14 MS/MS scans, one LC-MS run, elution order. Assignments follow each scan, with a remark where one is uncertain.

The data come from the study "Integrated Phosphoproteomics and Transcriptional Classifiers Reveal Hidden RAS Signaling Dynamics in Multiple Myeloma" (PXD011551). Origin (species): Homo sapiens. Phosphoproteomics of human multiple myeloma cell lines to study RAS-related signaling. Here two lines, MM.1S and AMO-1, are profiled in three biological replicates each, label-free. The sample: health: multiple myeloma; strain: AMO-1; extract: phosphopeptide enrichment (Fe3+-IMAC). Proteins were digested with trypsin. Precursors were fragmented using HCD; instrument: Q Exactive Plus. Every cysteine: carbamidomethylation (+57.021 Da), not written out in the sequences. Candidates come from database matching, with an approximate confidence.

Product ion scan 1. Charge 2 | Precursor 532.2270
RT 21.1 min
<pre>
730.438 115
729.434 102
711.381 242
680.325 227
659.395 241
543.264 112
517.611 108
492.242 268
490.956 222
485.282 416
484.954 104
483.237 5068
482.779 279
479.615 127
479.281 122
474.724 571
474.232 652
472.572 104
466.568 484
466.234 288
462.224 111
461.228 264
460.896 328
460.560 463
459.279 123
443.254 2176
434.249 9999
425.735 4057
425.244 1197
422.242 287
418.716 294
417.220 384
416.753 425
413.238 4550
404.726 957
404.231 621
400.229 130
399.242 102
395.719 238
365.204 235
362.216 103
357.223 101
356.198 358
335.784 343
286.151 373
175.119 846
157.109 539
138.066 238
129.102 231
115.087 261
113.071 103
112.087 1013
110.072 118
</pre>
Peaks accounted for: y1 +R 175.119 | b2 +RE 286.151 | y1-H2O 157.109 | y3-H3PO4 357.223 | y5-H3PO4 680.325 | parent-H3PO4++ 483.237 | immonium R-NH3 112.087
Best hit: RERS[Phospho]LS[Phospho]R
Chance of being right: 95%
Close rivals: none
Monoisotopic mass: 1062.4373 Da
Precursor error: +2.0 ppm
Explained intensity: 20%
Source protein: Serine/arginine-rich splicing factor 3 (SRSF3, P84103)
Precursor neutral mass: 1062.439 Da

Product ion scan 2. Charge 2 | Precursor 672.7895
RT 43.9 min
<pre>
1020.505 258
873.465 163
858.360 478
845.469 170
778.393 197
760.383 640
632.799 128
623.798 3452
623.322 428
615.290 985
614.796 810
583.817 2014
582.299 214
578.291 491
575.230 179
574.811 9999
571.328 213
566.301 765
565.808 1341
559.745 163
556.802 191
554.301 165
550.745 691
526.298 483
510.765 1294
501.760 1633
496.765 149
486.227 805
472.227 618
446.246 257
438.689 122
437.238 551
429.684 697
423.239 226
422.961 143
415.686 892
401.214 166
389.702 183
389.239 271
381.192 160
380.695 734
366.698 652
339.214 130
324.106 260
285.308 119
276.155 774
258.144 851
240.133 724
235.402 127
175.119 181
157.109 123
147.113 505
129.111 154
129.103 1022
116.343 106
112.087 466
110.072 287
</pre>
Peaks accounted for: y1 +K 147.113 | y2 +E 276.155 | y3 +L 389.239 | y4 +H 526.298 | b2 +RS[Phospho] 324.106 | y1-H2O 129.103 | y2-H2O 258.144 | b3-H3PO4 339.214 | b5-H3PO4 554.301 | b7-H3PO4 858.360 | b7-H3PO4++ 429.684 | b8-H3PO4++ 486.227 | b9-H3PO4++ 550.745 | a1 129.111 | parent-H3PO4++ 623.798 | immonium H 110.072 | immonium R-NH3 112.087
Best hit: RS[Phospho]LTNS[Phospho]HLEK
Chance of being right: 85%
Close rivals: RS[Phospho]LT[Phospho]NSHLEK 10%
The fragments leave the site open.
Monoisotopic mass: 1343.5636 Da
Precursor error: +0.6 ppm
Explained intensity: 29%
Source protein: Sodium-coupled neutral amino acid symporter 1 (SLC38A1, Q9H2H9)
Precursor neutral mass: 1343.564 Da

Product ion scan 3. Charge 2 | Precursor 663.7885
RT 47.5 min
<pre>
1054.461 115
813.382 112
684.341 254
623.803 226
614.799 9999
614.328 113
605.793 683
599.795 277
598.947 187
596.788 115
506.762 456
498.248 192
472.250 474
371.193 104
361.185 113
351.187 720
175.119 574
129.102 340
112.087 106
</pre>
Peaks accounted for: y1 +R 175.119 | y3 +GE 361.185 | y6++ +SPR 351.187 | y8++ +LE 472.250 | y6-NH3 684.341 | y7-NH3 813.382 | y9-H3PO4++ 506.762 | parent-H3PO4++ 614.799 | immonium R-NH3 112.087
Best hit: SES[Phospho]LESPRGER
Chance of being right: 90%
Close rivals: S[Phospho]ESLESPRGER 10%
The fragments leave the site open.
Monoisotopic mass: 1325.5613 Da
Precursor error: +0.9 ppm
Explained intensity: 84%
Source protein: Rho guanine nucleotide exchange factor 2 (ARHGEF2, Q92974)
Precursor neutral mass: 1325.562 Da

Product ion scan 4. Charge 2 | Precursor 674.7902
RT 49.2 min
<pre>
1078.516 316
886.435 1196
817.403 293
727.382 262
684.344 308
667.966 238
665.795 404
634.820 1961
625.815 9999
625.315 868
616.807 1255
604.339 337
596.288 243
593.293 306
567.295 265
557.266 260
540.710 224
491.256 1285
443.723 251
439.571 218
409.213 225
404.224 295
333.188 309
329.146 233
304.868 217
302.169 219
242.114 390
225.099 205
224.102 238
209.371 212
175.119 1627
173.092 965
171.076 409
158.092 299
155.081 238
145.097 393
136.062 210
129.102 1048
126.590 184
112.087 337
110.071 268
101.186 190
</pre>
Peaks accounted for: y1 +R 175.119 | y3 +TG 333.188 | y4 +A 404.224 | y5 +S 491.256 | y6 +L 604.339 | b2 +AT 173.092 | y1-NH3 158.092 | y9-H3PO4++ 409.213 | y12-H3PO4 1078.516 | b2-H2O 155.081 | b3-H2O 242.114 | b4-H2O 329.146 | a2 145.097 | immonium R-NH3 112.087
Best hit: ATSSSS[Phospho]GSLSATGR
Chance of being right: 70%
Close rivals: ATSSSSGS[Phospho]LSATGR 10%; ATSSS[Phospho]SGSLSATGR 5%; ATS[Phospho]SSSGSLSATGR 5%
The fragments leave the site open.
Source protein: Lamin-B2 (LMNB2, Q03252)
Precursor neutral mass: 1347.566 Da

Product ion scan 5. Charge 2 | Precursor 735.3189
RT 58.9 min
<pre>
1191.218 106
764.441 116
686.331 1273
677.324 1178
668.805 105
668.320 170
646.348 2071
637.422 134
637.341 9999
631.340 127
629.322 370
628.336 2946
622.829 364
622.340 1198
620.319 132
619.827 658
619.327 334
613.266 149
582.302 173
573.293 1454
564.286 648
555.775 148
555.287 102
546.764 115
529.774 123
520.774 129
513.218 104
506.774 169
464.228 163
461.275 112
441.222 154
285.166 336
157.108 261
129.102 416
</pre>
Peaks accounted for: y4 461.275 | y6 +RF 764.441 | b2 +RQ 285.166 | y1-H2O 129.102 | b4-H3PO4 441.222 | b8-H3PO4++ 513.218 | b10-H3PO4++ 613.266 | parent-H3PO4++ 686.331
Best hit: RQS[Phospho]SS[Phospho]RFNLSK
Chance of being right: 45%
Close rivals: RQSS[Phospho]S[Phospho]RFNLSK 35%; RQS[Phospho]S[Phospho]SRFNLSK 5%; anything else 15%
The fragments leave the site open.
Source protein: Serine/threonine-protein phosphatase 2A 56 kDa regulatory subunit delta isoform (PPP2R5D, Q14738)
Precursor neutral mass: 1468.623 Da

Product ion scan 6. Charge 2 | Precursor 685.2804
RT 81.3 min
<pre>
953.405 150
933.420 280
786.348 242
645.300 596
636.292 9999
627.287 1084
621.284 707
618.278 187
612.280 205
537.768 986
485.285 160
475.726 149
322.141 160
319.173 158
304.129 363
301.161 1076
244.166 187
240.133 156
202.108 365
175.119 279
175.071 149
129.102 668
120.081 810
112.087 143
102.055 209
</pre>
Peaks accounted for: y1 +R 175.119 | y3 +GS 319.173 | b2 +SS 175.071 | b3 +F 322.141 | y3-H2O 301.161 | y9-H3PO4++ 475.726 | b3-H2O 304.129 | b9-H3PO4 953.405 | parent-H3PO4++ 636.292 | immonium R-NH3 112.087 | immonium F 120.081
Best hit: SSFFSDRGS[Phospho]GSR
Chance of being right: 80%
Close rivals: SSFFS[Phospho]DRGSGSR 5%
The fragments leave the site open.
Source protein: ATP-dependent RNA helicase DDX3X (DDX3X, O00571)
Precursor neutral mass: 1368.546 Da

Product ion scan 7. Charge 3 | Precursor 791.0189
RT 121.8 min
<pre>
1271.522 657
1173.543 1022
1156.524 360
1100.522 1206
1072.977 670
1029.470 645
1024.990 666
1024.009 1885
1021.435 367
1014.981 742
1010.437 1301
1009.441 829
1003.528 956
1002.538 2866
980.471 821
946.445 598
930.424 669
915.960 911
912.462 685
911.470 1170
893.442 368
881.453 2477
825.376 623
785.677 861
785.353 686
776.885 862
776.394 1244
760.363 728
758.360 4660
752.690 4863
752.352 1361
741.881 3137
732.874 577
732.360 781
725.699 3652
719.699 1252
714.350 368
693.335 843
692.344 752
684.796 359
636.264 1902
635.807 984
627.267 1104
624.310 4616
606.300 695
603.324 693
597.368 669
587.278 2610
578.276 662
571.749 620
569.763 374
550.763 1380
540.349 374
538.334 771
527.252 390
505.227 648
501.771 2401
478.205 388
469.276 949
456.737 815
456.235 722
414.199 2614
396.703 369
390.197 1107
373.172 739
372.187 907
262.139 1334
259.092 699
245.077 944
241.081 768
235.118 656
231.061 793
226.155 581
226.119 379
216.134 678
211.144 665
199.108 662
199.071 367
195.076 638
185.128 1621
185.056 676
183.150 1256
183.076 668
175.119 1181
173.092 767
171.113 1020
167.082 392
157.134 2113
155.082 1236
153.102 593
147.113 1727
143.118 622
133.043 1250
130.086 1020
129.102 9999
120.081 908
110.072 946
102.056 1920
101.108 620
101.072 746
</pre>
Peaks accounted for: y1 +K 147.113 | y2 +D 262.139 | y3 +Q 390.197 | y4 +H 527.252 | y5 +P 624.310 | y9 1100.522 | y9++ 550.763 | y15++ 930.424 | b2 +KS 216.134 | b3++ +E 173.092 | b9++ 571.749 | b10 +E 1271.522 | b10++ 636.264 | b11++ +P 684.796 | y1-H2O 129.102 | y1-NH3 130.086 | y3-H2O 372.187 | y3-NH3 373.172 | y5-H2O 606.300 | y6-H3PO4 693.335 | y7-H3PO4++ 396.703 | y9-H3PO4 1002.538 | y9-H3PO4++ 501.771 | y15-H3PO4++ 881.453 | y17-H3PO4++ 1029.470 | y18-H3PO4++ 1072.977 | b2-NH3 199.108 | b4-H3PO4 414.199 | b10-H3PO4 1173.543 | b10-H3PO4++ 587.278 | b10-H2O++ 627.267 | b11-H3PO4++ 635.807 | b12-H3PO4++ 692.344 | b13-H3PO4++ 741.881 | b14-H3PO4++ 825.376 | a1 101.108 | parent-H3PO4+++ 758.360 | parent-NH3+++ 785.353 | internal PL-CO 183.150 | internal PL 211.144 | internal PH 235.118 | internal PHQD 478.205 | internal PFRETE 760.363 | immonium Q 101.072 | immonium E 102.056 | immonium H 110.072 | immonium F 120.081
Best hit: KSES[Phospho]PFRETEPLVS[Phospho]PHQDK
Chance of being right: 99%
Close rivals: none
Monoisotopic mass: 2370.0294 Da
Precursor error: +2.3 ppm
Explained intensity: 58%
Source protein: Histone-lysine N-methyltransferase SETD2 (SETD2, Q9BYW2)
Precursor neutral mass: 2370.035 Da

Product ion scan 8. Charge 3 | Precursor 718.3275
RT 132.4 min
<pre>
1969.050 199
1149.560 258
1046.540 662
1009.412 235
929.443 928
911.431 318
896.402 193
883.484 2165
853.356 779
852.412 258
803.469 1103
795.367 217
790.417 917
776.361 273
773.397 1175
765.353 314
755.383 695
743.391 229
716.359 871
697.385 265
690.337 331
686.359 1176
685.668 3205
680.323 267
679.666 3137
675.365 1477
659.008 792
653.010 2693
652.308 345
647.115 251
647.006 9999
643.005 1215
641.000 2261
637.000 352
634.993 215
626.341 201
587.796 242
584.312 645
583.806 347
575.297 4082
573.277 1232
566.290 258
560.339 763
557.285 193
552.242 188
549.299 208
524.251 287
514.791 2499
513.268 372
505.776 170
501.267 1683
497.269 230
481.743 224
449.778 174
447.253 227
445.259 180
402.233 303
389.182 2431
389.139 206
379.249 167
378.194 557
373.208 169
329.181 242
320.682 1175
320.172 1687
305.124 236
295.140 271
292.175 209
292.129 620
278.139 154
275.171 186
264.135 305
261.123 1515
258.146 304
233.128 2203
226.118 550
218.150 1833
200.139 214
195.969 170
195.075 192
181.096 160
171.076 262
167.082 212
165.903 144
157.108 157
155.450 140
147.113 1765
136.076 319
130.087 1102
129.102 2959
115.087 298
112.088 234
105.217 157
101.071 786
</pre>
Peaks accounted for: y1 +K 147.113 | y2 +A 218.150 | y4 +TQ 447.253 | y5 +L 560.339 | y6 +D 675.365 | y7 +K 803.469 | y7++ 402.233 | y9++ +PQ 514.791 | b2 +RY 320.172 | y1-H2O 129.102 | y1-NH3 130.087 | y2-H2O 200.139 | y3-NH3 329.181 | y10-H3PO4++ 549.299 | b5-H3PO4 573.277 | b6-H3PO4 686.359 | b7-H3PO4 773.397 | b7-H2O 853.356 | a2 292.175 | parent-H3PO4+++ 685.668 | immonium Q 101.071 | immonium R-NH3 112.088 | immonium Y 136.076
Best hit: RYPSS[Phospho]ISSS[Phospho]PQKDLTQAK
Chance of being right: 70%
Close rivals: RYPS[Phospho]SISSS[Phospho]PQKDLTQAK 20%
The fragments leave the site open.
Source protein: Ubiquitin-associated protein 2-like (UBAP2L, Q14157)
Precursor neutral mass: 2151.961 Da

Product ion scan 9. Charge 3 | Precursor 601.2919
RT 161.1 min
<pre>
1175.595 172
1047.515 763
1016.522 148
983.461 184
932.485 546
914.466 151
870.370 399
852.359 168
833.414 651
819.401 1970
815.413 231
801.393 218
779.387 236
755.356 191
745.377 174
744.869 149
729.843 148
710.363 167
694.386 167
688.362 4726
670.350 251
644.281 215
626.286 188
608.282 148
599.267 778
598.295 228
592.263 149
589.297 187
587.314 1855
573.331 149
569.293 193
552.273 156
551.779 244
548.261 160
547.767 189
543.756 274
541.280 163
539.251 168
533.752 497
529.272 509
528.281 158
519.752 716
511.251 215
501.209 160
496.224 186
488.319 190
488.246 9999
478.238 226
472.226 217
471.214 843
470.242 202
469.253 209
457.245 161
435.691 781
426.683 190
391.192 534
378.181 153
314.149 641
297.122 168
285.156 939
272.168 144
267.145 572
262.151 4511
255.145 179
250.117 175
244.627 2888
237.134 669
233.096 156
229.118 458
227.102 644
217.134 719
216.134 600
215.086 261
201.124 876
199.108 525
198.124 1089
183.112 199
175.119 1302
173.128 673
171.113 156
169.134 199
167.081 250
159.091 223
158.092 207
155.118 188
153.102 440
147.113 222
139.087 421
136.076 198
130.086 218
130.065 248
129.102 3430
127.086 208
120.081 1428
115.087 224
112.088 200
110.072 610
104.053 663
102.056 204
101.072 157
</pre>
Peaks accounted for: y1 +R 175.119 | y2 +S 262.151 | y3 +E 391.192 | y4 +P 488.246 | y4++ 244.627 | y5 +V 587.314 | y6 +T 688.362 | y7 +M 819.401 | y8 +L 932.485 | y9 +D 1047.515 | y12++ +PFK 710.363 | b2 +KS 216.134 | b6 755.356 | b6++ 378.181 | b7 +D 870.370 | b7++ 435.691 | b8 +L 983.461 | b10++ +MT 608.282 | y1-NH3 158.092 | y4-H2O 470.242 | y4-NH3 471.214 | y6-H2O 670.350 | y7-H2O 801.393 | y8-H2O 914.466 | b2-H2O 198.124 | b2-NH3 199.108 | b3-H3PO4 285.156 | b5-H3PO4 529.272 | b7-H2O 852.359 | b7-H2O++ 426.683 | b9-H3PO4 1016.522 | b10-H2O++ 599.267 | internal TV-CO 173.128 | internal TV-H2O 183.112 | internal TV 201.124 | internal MT-H2O 215.086 | internal PE 227.102 | internal DL 229.118 | internal MT 233.096 | immonium E 102.056 | immonium M 104.053 | immonium R-NH3 112.088 | immonium F 120.081
Best hit: KSS[Phospho]PFKDLMTVPESR
Chance of being right: 98%
Close rivals: none
Monoisotopic mass: 1800.8481 Da
Precursor error: +3.2 ppm
Explained intensity: 71%
Source protein: Probable helicase senataxin (SETX, Q7Z333)
Precursor neutral mass: 1800.854 Da

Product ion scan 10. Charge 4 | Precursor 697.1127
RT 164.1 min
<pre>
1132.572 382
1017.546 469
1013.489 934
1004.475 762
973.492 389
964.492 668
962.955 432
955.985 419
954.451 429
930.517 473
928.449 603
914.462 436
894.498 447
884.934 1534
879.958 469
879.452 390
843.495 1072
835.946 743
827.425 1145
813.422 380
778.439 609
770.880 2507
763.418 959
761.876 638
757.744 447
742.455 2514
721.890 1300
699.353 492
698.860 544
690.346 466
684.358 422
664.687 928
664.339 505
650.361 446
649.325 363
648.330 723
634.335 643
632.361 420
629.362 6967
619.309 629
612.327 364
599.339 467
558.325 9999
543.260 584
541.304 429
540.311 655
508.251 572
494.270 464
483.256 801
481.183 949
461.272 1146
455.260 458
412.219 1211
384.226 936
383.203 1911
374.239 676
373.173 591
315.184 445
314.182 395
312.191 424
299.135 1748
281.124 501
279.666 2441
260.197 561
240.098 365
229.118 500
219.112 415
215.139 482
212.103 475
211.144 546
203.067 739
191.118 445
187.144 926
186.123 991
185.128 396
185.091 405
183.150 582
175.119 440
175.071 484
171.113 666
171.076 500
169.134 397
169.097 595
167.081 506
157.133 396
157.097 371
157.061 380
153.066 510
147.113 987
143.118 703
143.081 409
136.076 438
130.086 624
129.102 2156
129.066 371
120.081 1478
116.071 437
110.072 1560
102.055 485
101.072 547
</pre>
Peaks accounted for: y1 +K 147.113 | y2 +L 260.197 | y3 +N 374.239 | y4 +S 461.272 | y5 +P 558.325 | y5++ 279.666 | y6 +A 629.362 | y6++ 315.184 | y8 +TL 843.495 | y9 +S 930.517 | b2 +GK 186.123 | b3 +Q 314.182 | b4 +S[Phospho] 481.183 | b11++ 543.260 | b13++ +PL 648.330 | b16++ +TSG 770.880 | b17++ +I 827.425 | b18++ +D 884.934 | b19++ +S 928.449 | b19+++ 619.309 | y1-H2O 129.102 | y1-NH3 130.086 | y5-H2O 540.311 | y5-NH3 541.304 | b2-NH3 169.097 | b4-H3PO4 383.203 | b7-H3PO4 634.335 | b11-H3PO4++ 494.270 | b13-H3PO4++ 599.339 | b14-NH3++ 690.346 | b16-H3PO4++ 721.890 | b16-H2O++ 761.876 | b17-H3PO4++ 778.439 | b18-H3PO4++ 835.946 | b20-H2O++ 962.955 | b21-H2O++ 1013.489 | internal GI-CO 143.118 | internal SS-H2O 157.061 | internal PS-CO 157.097 | internal LA-CO 157.133 | internal PS-H2O 167.081 | internal GI 171.113 | internal SS 175.071 | internal PL-CO 183.150 | internal PS 185.091 | internal LA 185.128 | internal LT-CO 187.144 | internal DS 203.067 | internal PL 211.144 | internal GPG 212.103 | internal LT 215.139 | internal ID 229.118 | internal PSN-H2O 281.124 | internal PSN 299.135 | internal PLT 312.191 | internal SGID 373.173 | internal PSNL 412.219 | immonium Q 101.072
Best hit: GKQS[Phospho]PPGPGKAPLTSGIDSSTLAPSNLK
Chance of being right: 99%
Close rivals: none
Monoisotopic mass: 2784.4059 Da
Precursor error: +5.7 ppm
Explained intensity: 71%
Source protein: Zinc finger protein 217 (ZNF217, O75362)
Precursor neutral mass: 2784.422 Da

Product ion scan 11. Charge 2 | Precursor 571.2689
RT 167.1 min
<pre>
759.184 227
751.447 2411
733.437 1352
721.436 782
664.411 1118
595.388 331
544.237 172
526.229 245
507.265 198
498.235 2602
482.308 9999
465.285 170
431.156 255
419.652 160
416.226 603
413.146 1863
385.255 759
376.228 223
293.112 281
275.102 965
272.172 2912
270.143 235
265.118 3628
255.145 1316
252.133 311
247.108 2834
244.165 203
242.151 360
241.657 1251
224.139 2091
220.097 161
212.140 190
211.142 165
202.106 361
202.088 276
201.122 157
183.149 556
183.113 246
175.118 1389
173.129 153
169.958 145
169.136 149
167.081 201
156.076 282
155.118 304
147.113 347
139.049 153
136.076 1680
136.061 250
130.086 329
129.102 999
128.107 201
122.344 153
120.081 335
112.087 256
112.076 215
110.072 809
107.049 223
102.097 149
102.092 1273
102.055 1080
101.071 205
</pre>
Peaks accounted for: y1 +R 175.118 | y2 +P 272.172 | y3 +L 385.255 | y4 +P 482.308 | y4++ 241.657 | y5 +L 595.388 | b2 +EY 293.112 | y2-NH3 255.145 | y4-NH3 465.285 | y6-H3PO4 664.411 | y7-H3PO4 751.447 | y7-H3PO4++ 376.228 | y8-NH3++ 498.235 | b2-H2O 275.102 | a1 102.055 | a2 265.118 | internal LP-CO 183.149 | internal LP 211.142 | immonium R-NH3 112.087 | immonium Y 136.076
Best hit: EYSS[Phospho]LPLPR
Chance of being right: 85%
Close rivals: EYS[Phospho]SLPLPR 15%
The fragments leave the site open.
Monoisotopic mass: 1140.5216 Da
Precursor error: +1.4 ppm
Explained intensity: 62%
Source protein: Inositol 1,4,5-triphosphate receptor associated 2 (IRAG2, Q12912)
Precursor neutral mass: 1140.523 Da

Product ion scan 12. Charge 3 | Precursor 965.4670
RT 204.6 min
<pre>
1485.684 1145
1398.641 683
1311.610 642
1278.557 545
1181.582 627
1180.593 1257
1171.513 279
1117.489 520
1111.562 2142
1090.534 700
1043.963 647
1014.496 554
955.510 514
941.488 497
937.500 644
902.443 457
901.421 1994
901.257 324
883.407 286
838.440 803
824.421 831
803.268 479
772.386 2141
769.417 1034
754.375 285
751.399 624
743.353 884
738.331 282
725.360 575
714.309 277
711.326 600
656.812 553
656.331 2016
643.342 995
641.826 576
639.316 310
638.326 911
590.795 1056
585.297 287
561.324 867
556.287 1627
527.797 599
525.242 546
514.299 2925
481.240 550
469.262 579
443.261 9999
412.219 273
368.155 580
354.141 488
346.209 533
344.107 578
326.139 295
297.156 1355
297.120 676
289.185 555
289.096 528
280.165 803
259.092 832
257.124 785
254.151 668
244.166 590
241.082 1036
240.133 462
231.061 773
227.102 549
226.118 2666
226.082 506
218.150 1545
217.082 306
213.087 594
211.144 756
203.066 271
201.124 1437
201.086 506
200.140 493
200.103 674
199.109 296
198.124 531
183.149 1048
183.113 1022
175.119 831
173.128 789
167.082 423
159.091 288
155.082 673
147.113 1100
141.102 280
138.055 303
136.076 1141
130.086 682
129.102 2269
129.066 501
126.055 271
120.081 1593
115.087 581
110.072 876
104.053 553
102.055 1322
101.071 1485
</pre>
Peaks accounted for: y1 +K 147.113 | y2 +A 218.150 | y3 +Q 346.209 | y4 +P 443.261 | y5 +A 514.299 | y6 +E 643.342 | y7 +E 772.386 | y8 +E 901.421 | y9 +L 1014.496 | y10 +P 1111.562 | y10++ 556.287 | y11 +S[Phospho] 1278.557 | b2 +LS 201.124 | b6 585.297 | b7 +A 656.331 | b8 +I 769.417 | b10 +SV 955.510 | y1-H2O 129.102 | y1-NH3 130.086 | y2-H2O 200.140 | y7-H2O 754.375 | y8-H2O 883.407 | y11-H3PO4 1180.593 | y11-H3PO4++ 590.795 | y12-H3PO4 1311.610 | y13-H3PO4 1398.641 | y14-H3PO4 1485.684 | y14-H3PO4++ 743.353 | b2-H2O 183.113 | b3-H2O 254.151 | b7-H2O 638.326 | b7-NH3 639.316 | b8-H2O 751.399 | b9-H2O 838.440 | b10-H2O 937.500 | a2 173.128 | a3 244.166 | internal PL-CO 183.149 | internal PQ-CO 198.124 | internal AQ 200.103 | internal EA 201.086 | internal PL 211.144 | internal PQ 226.118 | internal EE-H2O 241.082 | internal AQG 257.124 | internal EE 259.092 | internal APQ 297.156 | immonium Q 101.071 | immonium E 102.055 | immonium M 104.053
Best hit: LSAQGQAISVVGSLSSMS[Phospho]PLEEEAPQAK
Chance of being right: 99%
Close rivals: none
Monoisotopic mass: 2893.3780 Da
Precursor error: +0.4 ppm
Explained intensity: 69%
Source protein: Symplekin (SYMPK, Q92797)
Precursor neutral mass: 2893.379 Da

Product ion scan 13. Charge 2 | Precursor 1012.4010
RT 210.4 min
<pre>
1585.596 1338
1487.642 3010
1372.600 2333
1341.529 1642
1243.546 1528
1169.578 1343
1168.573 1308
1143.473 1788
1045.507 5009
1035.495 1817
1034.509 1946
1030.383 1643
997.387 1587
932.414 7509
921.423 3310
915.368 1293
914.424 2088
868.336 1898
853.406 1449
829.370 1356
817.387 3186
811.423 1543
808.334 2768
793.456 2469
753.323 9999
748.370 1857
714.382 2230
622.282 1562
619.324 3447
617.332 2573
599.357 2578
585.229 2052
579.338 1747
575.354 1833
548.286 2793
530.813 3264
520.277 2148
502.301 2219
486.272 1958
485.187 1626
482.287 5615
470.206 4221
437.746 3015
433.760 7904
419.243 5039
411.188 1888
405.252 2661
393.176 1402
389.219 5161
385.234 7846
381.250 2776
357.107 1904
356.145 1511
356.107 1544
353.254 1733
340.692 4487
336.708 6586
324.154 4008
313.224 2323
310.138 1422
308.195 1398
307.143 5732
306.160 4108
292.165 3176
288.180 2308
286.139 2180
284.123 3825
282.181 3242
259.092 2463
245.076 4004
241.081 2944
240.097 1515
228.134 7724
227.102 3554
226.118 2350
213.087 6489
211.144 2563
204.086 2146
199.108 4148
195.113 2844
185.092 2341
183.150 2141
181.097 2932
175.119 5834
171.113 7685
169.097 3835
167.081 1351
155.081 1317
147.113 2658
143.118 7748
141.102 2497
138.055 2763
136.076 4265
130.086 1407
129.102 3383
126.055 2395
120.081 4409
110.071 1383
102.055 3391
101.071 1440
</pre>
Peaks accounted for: y1 +R 175.119 | y2 +M 306.160 | y3 +L 419.243 | y4 +E 548.286 | y5 +A 619.324 | y6 +E 748.370 | y7 +S[Phospho] 915.368 | y8 +D 1030.383 | y9 +L 1143.473 | b2 +GI 171.113 | b3 +G 228.134 | y7-H3PO4 817.387 | y8-H3PO4 932.414 | y9-H3PO4 1045.507 | y11-H3PO4 1341.529 | y13-H3PO4 1585.596 | a2 143.118 | internal GLD 286.139 | immonium E 102.055
Best hit: GIGLDES[Phospho]ELDS[Phospho]EAELMR
Chance of being right: 99%
Close rivals: none
Monoisotopic mass: 2022.7894 Da
Precursor error: -1.0 ppm
Explained intensity: 25%
Source protein: Trimethylguanosine synthase (TGS1, Q96RS0)
Precursor neutral mass: 2022.787 Da

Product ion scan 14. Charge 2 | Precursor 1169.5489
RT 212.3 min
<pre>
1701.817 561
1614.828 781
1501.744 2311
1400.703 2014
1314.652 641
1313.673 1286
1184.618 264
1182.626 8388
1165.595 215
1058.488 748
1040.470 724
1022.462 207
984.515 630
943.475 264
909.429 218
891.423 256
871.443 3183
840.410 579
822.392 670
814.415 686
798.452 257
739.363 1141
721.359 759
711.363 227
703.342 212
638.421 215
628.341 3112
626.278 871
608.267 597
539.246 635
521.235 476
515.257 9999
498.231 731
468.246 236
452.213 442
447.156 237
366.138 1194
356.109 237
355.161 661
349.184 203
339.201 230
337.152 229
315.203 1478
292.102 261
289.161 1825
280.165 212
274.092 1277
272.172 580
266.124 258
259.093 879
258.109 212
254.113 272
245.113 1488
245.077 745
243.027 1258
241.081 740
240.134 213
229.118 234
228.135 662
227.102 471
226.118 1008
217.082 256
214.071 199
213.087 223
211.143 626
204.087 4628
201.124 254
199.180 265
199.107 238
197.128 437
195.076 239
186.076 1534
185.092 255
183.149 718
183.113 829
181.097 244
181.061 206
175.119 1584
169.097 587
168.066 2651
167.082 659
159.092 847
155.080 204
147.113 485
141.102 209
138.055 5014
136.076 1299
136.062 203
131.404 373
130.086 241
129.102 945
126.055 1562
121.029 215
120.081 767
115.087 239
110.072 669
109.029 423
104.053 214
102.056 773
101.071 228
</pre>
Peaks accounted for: y1 +R 175.119 | y2 +N 289.161 | y4 +PE 515.257 | y5 +L 628.341 | y6 +W 814.415 | y7 +G 871.443 | y10 +PTL 1182.626 | y11 +M 1313.673 | y12 +S 1400.703 | y13 +T 1501.744 | y14 +L 1614.828 | y17++ +PSS 943.475 | y4-NH3 498.231 | y10-NH3 1165.595 | b4-H3PO4 355.161 | b5-H3PO4 452.213 | b6-H3PO4 539.246 | b7-H3PO4 626.278 | b8-H3PO4 739.363 | b9-H3PO4 840.410 | b11-H3PO4 1058.488 | internal PS-H2O 167.082 | internal PT-H2O 181.097 | internal SL-H2O 183.113 | internal LP-CO 183.149 | internal PS 185.092 | internal PT 199.107 | internal SL 201.124 | internal LP 211.143 | internal PE 227.102 | internal DL 229.118 | immonium E 102.056 | immonium M 104.053 | immonium W 159.092
Best hit: GDLS[Phospho]PSSLTSMPTLGWLPENR
Chance of being right: 95%
Close rivals: none
Monoisotopic mass: 2337.0712 Da
Precursor error: +5.1 ppm
Explained intensity: 51%
Source protein: Microtubule organization protein AKNA (AKNA, Q7Z591)
Precursor neutral mass: 2337.083 Da